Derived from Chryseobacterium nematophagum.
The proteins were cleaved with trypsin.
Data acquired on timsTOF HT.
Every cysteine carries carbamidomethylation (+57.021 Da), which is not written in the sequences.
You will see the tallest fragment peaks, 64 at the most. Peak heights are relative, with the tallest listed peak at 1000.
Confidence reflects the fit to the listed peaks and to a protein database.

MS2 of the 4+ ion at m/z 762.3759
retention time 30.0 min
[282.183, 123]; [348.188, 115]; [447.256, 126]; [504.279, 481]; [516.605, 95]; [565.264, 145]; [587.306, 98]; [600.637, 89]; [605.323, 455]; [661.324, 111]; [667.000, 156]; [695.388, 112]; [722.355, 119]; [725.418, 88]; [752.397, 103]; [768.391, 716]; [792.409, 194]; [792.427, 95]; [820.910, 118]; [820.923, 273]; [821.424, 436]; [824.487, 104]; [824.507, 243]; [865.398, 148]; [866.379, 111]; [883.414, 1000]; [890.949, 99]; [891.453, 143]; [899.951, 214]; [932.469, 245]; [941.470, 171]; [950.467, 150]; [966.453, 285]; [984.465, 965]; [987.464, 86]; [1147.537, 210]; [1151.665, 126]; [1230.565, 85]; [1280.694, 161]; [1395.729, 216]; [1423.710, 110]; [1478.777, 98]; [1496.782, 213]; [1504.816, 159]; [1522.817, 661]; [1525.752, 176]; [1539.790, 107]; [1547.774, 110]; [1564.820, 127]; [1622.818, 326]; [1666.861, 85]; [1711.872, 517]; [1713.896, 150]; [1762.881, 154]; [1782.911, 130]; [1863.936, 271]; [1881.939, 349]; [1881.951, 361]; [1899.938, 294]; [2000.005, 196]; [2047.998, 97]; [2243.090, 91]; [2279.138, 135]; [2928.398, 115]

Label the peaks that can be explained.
[(883.414, "y8"), (984.465, "y9"), (768.391, "y7"), (1711.872, "b17"), (504.279, "y5"), (605.323, "y6"), (821.424, "b16^2+ 13C"), (1881.939, "b19-18"), (1622.818, "b16-18"), (1899.938, "b19"), (966.453, "y9-18"), (820.923, "b16^2+"), (824.507, "b8"), (1395.729, "b13"), (899.951, "b18^2+"), (1496.782, "b14"), (1147.537, "y10"), (792.409, "b15^2+"), (941.470, "b19-18^2+"), (1280.694, "b12"), (950.467, "b19^2+"), (865.398, "y8-18"), (565.264, "y10-18^2+"), (891.453, "b18-17^2+"), (447.256, "y4"), (1151.665, "b11"), (282.183, "b3-18"), (348.188, "y3"), (866.379, "y8-17"), (890.949, "b18-18^2+"), (587.306, "y6-18"), (1478.777, "b14-18"), (1230.565, "y11-18")]

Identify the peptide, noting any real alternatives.
VTVKPNGKPVMEN[Deamidated]TSGASTYTDYTGVNSK
ID confidence: high, 95%

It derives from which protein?
T9SS C-terminal target domain-containing protein (D1631_17415, A0A3M7TKL3), residues 1285 to 1313; the same sequence is also encoded elsewhere (other genes: 1).

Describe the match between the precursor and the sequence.
theoretical_mz=762.3723; error=+4.7 ppm.